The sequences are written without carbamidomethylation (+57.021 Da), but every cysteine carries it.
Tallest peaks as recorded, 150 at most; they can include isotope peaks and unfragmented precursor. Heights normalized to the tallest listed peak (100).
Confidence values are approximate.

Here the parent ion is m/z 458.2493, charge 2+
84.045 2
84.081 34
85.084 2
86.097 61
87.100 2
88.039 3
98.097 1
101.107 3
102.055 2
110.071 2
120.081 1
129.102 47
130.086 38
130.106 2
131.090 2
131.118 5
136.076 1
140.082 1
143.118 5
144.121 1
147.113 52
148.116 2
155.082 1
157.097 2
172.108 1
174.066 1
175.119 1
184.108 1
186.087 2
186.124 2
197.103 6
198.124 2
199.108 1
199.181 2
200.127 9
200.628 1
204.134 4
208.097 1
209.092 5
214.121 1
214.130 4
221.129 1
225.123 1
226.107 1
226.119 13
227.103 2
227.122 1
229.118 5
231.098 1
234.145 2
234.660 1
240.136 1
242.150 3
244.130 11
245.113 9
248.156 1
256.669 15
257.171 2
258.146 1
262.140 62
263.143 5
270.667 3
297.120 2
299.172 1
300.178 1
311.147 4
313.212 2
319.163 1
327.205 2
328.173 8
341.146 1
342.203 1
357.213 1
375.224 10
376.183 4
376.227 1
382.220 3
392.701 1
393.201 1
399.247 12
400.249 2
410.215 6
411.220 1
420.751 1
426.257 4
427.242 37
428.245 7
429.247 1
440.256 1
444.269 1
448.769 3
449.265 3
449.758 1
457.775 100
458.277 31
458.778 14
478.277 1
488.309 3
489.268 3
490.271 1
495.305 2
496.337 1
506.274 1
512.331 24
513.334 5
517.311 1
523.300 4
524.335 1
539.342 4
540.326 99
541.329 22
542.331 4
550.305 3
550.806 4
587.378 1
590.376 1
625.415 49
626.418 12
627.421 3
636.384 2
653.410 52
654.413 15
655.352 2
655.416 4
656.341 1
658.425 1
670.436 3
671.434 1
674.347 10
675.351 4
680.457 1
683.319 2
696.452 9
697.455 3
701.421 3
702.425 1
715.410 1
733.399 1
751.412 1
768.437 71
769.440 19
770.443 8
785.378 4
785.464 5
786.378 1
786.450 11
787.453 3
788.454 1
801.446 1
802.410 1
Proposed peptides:
  VNIRGLN(deam)E, probability 95%
Residues whose order the peaks leave open: V1-N2, R4-G5
Ions assigned: [(214.121, "b2"), (327.205, "b3"), (540.326, "b5"), (270.667, "b5^2+"), (653.410, "b6"), (768.437, "b7"), (523.300, "b5-17"), (636.384, "b6-17"), (751.412, "b7-17"), (186.124, "a2"), (512.331, "a5"), (625.415, "a6"), (84.045, "imm. E-18"), (86.097, "imm. L/I"), (102.055, "imm. E"), (87.100, "imm. L/I 13C"), (513.334, "a5 13C"), (541.329, "b5 13C"), (542.331, "b5 13C2"), (626.418, "a6 13C"), (627.421, "a6 13C2"), (654.413, "b6 13C"), (655.416, "b6 13C2"), (769.440, "b7 13C"), (770.443, "b7 13C2")]

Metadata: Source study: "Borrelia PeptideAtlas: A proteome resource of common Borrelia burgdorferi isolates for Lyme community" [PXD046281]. The specimen is from Borreliella burgdorferi. Sample details: run type: fraction series; strain: B31-5A4; extract: total proteome, high pH reversed-phase fractionation; fraction: fraction 5.